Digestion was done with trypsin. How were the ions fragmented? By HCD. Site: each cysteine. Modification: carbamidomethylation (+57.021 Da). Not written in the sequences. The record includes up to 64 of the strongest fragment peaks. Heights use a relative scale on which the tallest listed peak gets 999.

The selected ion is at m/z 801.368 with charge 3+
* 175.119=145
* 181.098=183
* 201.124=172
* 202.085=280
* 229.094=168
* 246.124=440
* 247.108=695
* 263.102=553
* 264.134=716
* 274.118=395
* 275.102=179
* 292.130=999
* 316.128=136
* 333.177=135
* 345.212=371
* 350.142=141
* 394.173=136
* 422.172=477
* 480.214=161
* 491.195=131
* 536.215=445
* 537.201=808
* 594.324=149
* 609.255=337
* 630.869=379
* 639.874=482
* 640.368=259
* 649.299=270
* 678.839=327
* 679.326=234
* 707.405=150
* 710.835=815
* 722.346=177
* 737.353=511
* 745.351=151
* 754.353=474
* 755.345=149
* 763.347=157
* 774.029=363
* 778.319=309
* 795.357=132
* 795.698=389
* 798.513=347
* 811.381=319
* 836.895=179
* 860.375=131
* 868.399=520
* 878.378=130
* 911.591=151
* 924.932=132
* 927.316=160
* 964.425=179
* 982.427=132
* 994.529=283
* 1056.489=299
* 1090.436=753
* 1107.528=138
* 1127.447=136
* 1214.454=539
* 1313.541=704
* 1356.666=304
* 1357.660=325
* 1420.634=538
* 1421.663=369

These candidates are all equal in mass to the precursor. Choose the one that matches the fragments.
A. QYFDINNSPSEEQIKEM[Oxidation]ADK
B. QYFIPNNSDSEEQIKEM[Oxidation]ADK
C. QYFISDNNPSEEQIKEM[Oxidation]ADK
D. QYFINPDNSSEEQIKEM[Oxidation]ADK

A

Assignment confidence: near certain, 99%
Explained peaks: [(292.130, "b2"), (710.835, "y12^2+"), (537.201, "b4-17"), (264.134, "a2"), (263.102, "int FD"), (868.399, "y15^2+"), (737.353, "y6"), (422.172, "b3-17"), (754.353, "y13^2+"), (536.215, "b4-18"), (274.118, "b2-18"), (795.698, "precursor-17^3+"), (609.255, "y5"), (678.839, "y12-64^2+"), (1357.660, "y12-64 13C"), (811.381, "y14^2+"), (1356.666, "y12-64"), (649.299, "b5-18"), (964.425, "b8-18"), (275.102, "b2-17"), (229.094, "int NN"), (480.214, "y4"), (763.347, "b6-18"), (745.351, "y13-18^2+"), (1107.528, "y9"), (316.128, "int NNS"), (333.177, "y3"), (795.357, "precursor-18^3+"), (982.427, "b8"), (924.932, "y16^2+"), (878.378, "b7-17")]